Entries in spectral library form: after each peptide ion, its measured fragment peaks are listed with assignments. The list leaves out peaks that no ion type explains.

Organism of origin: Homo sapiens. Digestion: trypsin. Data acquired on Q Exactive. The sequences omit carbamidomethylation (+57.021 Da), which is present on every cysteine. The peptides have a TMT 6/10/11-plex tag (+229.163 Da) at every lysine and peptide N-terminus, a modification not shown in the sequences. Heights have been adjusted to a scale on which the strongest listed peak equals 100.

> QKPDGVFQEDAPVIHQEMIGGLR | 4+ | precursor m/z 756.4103
(110.071,56) (immonium H)
(120.081,20) (immonium F)
(169.133,15) (int. PV-CO)
(175.119,18) (y1)
(197.128,12) (int. PV)
(230.170,34) (tag ion)
(251.150,7) (int. IH)
(266.125,10) (int. HQ)
(276.134,6) (int. FQ)
(385.219,7) (y4-NH3)
(402.246,11) (y4)
(515.330,9) (y5)
(646.370,21) (y6)
(715.487,19) (b2)
(775.413,32) (y7)
(903.472,49) (y8)
(927.567,66) (b4)
(984.587,26) (b5)
(1040.531,54) (y9)
(1055.661,37) (a6)
(1083.657,55) (b6)
(1153.615,14) (y10)
(1202.730,9) (a7)
(1230.725,32) (b7)
(1330.786,7) (a8)
(1349.738,8) (y12)
(1358.783,32) (b8)
(1487.827,14) (b9)
(1585.833,12) (b10-NH3)
(1602.853,100) (b10)
(1673.889,45) (b11)
(1870.014,7) (b13)
Conf.: 99%

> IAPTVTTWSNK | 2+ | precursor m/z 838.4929
(230.170,100) (tag ion)
(315.260,26) (a1)
(343.255,23) (b1)
(376.276,11) (y1)
(386.296,5) (a2)
(414.292,14) (b2)
(490.320,3) (y2)
(577.351,9) (y3)
(584.400,3) (a4)
(612.392,5) (b4)
(711.459,4) (b5)
(763.431,7) (y4)
(812.507,2) (b6)
(864.472,3) (y5)
Conf.: 99%

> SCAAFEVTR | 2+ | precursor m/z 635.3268
(112.087,7) (immonium R-NH3)
(120.081,21) (immonium F)
(158.092,12) (y1-NH3)
(175.118,47) (y1)
(230.170,100) (tag ion)
(259.140,13) (y2-NH3)
(277.118,6) (int. FE)
(289.207,9) (a1)
(303.112,8) (int. CAA)
(317.203,10) (b1)
(375.235,11) (y3)
(477.231,11) (b2)
(520.275,11) (a3)
(548.270,26) (b3)
(591.312,10) (a4)
(619.307,39) (b4)
(738.382,8) (a5)
(766.376,22) (b5)
(793.419,7) (y7)
(867.427,9) (a6)
(895.418,38) (b6)
(953.449,7) (y8)
Conf.: 99%

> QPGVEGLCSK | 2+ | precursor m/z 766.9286
(133.043,3) (immonium C(cam))
(155.082,12) (int. PG)
(230.170,100) (tag ion)
(254.150,4) (int. PGV)
(286.140,3) (int. GVE)
(330.234,39) (a1)
(358.229,33) (b1)
(376.276,10) (y1)
(383.194,4) (int. PGVE)
(440.215,3) (int. PGVEG)
(463.309,9) (y2)
(512.303,4) (b3)
(583.379,4) (a4)
(611.372,3) (b4)
(623.340,14) (y3)
(736.426,4) (y4)
(740.417,4) (b5)
(793.447,11) (y5)
(797.436,3) (b6)
(904.484,2) (y6-H2O)
(922.488,8) (y6)
(1078.579,5) (y8)
(1157.619,2) (y9-H2O)
(1175.635,19) (y9)
Conf.: 99%